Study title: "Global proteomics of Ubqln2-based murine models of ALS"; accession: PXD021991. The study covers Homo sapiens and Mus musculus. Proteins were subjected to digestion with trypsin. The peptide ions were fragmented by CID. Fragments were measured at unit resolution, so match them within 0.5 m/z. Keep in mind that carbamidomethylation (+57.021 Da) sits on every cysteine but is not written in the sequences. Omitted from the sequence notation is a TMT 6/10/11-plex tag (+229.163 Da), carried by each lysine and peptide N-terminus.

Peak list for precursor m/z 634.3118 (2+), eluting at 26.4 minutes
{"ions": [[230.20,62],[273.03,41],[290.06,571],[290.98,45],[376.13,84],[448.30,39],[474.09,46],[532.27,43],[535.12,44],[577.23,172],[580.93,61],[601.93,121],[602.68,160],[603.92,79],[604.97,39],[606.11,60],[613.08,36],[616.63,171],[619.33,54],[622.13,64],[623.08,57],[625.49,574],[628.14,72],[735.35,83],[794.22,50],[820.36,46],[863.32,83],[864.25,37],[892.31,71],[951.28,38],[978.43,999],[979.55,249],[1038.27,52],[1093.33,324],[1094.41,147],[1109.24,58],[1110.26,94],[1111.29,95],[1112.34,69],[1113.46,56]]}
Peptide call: SMSSLQDDR (confident)
Error: +1.1 ppm
Backbone bonds with an ion: 8 of 8
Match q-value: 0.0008
Residues the ladder does not order: none
Fragment ions:
mz,ion
978.43,b7
625.49,p-H2O++
290.06,y2
1093.33,b8
979.55,b7 iso1
1094.41,b8 iso1
863.32,b6
735.35,b5
628.14,y5-H2O
622.13,b4
820.36,y7
535.12,b3
273.03,y2-NH3
448.30,b2
951.28,y8
864.25,b6 iso1